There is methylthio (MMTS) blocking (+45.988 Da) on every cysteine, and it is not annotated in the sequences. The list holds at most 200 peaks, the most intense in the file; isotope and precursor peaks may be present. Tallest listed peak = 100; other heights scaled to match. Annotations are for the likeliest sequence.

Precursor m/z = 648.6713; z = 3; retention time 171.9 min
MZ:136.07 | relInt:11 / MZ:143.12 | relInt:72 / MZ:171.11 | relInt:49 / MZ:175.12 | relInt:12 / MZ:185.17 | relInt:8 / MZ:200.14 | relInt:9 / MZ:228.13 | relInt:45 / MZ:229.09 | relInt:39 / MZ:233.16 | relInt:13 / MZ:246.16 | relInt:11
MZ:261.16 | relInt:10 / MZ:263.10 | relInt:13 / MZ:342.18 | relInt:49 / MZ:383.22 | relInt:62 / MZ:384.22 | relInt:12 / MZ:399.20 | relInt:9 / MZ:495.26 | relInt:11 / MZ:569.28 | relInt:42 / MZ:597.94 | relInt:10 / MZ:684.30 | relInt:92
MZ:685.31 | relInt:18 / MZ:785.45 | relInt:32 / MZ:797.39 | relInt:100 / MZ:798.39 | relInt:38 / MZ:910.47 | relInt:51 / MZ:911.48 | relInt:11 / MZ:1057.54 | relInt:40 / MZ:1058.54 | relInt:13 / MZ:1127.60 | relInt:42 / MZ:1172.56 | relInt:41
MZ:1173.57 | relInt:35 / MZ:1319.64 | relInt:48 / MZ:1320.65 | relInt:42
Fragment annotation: 143.12 a2 | 171.11 b2 | 175.12 y1 | 200.14 internal IN-28 | 228.13 internal IN | 229.09 internal NN | 246.16 y2 | 263.10 internal FD | 342.18 internal INN | 383.22 y3 | 384.22 y3 M+1 | 399.20 y7^2 | 495.26 b5-17 | 569.28 y5 | 684.30 y6 | 685.31 y6 M+1 | 797.39 y7 | 798.39 y7 M+1 | 910.47 y8 | 911.48 y8 M+1 | 1057.54 y9 | 1058.54 y9 M+1 | 1172.56 y10 | 1173.57 y10 M+1 | 1319.64 y11 | 1320.65 y11 M+1
Best hit: GLINNLFDFLLDADHAR
Posterior probability: 99%
Modified residues: none
Error: +1.0 ppm
Intensity explained: 88%
Cleavages seen: 11 of 16
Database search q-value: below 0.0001
Protein match: E3 ubiquitin-protein ligase TOM1 (TOM1, Q03280)
Location: 627-643
Protein's organism: Saccharomyces cerevisiae
Residues whose order the peaks leave open: G1-L2, I3-L6, A13-D14

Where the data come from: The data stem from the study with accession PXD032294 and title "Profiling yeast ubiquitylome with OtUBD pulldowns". Source species: Saccharomyces cerevisiae. Experimental condition: material: whole cell lysate, affinity pulldown eluate; medium: YPD; time: mid-exponential phase. Digestion of the proteins employed trypsin. Recorded on Q Exactive.